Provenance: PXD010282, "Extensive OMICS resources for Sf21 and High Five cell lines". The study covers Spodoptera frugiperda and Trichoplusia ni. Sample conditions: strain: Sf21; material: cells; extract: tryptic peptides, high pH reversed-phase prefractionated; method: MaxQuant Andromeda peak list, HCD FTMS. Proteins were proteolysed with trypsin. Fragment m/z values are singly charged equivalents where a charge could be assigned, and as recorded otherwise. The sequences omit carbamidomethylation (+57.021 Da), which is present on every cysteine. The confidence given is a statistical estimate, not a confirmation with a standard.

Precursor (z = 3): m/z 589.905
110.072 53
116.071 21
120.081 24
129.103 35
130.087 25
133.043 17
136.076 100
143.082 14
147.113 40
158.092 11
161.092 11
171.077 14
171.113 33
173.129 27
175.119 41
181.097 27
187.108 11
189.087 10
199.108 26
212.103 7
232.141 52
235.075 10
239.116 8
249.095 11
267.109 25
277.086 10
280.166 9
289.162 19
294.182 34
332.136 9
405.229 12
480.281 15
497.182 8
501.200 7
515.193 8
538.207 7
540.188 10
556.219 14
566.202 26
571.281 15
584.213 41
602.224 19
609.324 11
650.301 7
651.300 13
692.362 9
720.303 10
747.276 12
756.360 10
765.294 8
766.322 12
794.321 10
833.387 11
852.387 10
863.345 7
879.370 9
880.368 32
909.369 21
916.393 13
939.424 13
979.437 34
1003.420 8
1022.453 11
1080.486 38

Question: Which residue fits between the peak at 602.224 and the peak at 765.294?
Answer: The two peaks differ by 163.070; this matches tyrosine (Y), residue mass 163.063.

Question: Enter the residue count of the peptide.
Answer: 14 residues.

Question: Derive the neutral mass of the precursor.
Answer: M = (m/z − 1.00728) × 3 = 1766.693 Da.

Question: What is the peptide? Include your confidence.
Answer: HEM[Oxidation]TSYSCM[Oxidation]ESVFK
Conf.: 99%

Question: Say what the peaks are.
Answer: immonium H 110.072, immonium F 120.081, y1-H2O 129.103, y1-NH3 130.087, immonium C(cam) 133.043, immonium Y 136.076, y1 147.113, a2 239.116, b2-H2O 249.095, b2 267.109, y2 294.182, y4 480.281, b4-H2O 497.182, b4 515.193, b5-H2O 584.213, b5 602.224, y5 609.324, y6-CH4SO 692.362, b6-H2O 747.276, y6 756.360, b6 765.294, y7-CH4SO 852.387, y7 916.393, y8-CH4SO 939.424, y8 1003.420

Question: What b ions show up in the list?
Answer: b2, b4, b5 and b6.

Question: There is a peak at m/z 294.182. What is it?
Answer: The peak at m/z 294.182 is the ion y2, which here means the last 2 residues (FK), charge 1+.

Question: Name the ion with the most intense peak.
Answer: m/z 136.076 is immonium Y: the immonium ion of tyrosine.

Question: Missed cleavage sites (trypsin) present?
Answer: None present.